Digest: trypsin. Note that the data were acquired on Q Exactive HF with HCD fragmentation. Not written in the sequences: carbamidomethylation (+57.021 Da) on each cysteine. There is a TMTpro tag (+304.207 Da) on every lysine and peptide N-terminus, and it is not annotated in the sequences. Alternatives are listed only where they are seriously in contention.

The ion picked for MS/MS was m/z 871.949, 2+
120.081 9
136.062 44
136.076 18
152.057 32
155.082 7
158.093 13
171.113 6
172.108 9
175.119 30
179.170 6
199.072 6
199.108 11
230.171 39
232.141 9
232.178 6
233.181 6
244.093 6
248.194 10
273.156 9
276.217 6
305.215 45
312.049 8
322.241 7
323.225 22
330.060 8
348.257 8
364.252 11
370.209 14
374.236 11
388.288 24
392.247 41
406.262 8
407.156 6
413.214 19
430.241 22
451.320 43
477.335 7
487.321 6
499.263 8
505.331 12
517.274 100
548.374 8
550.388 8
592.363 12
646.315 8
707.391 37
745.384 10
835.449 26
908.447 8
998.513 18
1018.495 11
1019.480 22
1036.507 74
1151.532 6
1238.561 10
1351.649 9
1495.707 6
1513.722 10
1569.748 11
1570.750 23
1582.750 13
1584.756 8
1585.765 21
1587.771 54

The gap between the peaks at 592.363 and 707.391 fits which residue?
Difference 115.028, in line with aspartate (D) (residue mass 115.027).

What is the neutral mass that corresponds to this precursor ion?
M = (m/z − 1.00728) × 2 = 1741.883 Da.

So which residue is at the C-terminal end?
R, that is, arginine.

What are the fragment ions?
175.119 y1+ +R
232.141 y2+ +G
430.241 y4+ +PT
517.274 y5+ +S
646.315 y6+ +E
745.384 y7+ +V
908.447 y8+ +Y
1036.507 y9+ +Q
1151.532 y10+ +D
1238.561 y11+ +S
1351.649 y12+ +I
392.247 b1+ +S
505.331 b2+ +I
592.363 b3+ +S
707.391 b4+ +D
835.449 b5+ +Q
998.513 b6+ +Y
158.093 y1-NH3+
413.214 y4-NH3+
499.263 y5-H2O+
1018.495 y9-H2O+
1019.480 y9-NH3+
487.321 b2-H2O+
364.252 a1+
477.335 a2+
171.113 internal PT-CO
199.108 internal PT
244.093 internal DQ
407.156 internal DQY
136.076 Imm-Y
305.215 tag ion

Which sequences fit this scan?
SISDQYVESPTGR - 0.99

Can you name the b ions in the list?
b1, b2, b3, b4, b5 and b6.